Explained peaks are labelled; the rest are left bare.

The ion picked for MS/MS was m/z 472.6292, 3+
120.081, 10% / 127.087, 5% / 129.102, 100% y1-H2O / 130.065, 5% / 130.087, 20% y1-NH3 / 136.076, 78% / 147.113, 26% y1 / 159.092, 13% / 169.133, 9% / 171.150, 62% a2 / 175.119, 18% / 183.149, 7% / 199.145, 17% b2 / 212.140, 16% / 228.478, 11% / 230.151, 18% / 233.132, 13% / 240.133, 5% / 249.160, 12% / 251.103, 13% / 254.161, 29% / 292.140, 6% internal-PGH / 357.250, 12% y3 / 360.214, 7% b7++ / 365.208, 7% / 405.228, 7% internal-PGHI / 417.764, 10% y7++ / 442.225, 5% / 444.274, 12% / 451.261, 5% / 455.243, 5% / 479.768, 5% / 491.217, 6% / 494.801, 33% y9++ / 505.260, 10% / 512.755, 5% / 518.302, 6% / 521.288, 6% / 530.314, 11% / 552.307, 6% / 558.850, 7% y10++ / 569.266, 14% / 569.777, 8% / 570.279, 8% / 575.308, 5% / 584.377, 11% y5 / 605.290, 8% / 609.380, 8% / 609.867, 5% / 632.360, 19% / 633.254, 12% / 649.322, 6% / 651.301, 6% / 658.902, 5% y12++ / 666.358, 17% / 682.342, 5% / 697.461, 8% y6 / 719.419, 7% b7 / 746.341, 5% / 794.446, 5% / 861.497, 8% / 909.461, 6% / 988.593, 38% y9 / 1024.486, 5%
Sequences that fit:
1. VVTKPGHIINPIK: 99%
PTMs: none; Calculated mass: 1414.8660 Da; Protein match: U3 small nucleolar RNA-associated protein 14 homolog A (UTP14A, Q9BVJ6); Species: Homo sapiens; Order not shown by the fragments: P5-G6, I9-N10, P11-I12

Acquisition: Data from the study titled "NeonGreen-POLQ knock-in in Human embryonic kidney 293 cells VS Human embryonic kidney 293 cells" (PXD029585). Species sampled: Homo sapiens. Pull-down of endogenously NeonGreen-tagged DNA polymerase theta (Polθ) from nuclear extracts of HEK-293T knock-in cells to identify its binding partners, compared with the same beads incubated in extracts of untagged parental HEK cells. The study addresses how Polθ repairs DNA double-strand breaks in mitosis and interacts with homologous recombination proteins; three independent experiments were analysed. Recorded for this sample: strain: HEK-293T; material: nuclear extract; extract: mNeonGreen-Trap immunoprecipitation. Digested with trypsin. Fragmentation: HCD; instrument: Orbitrap Exploris 480.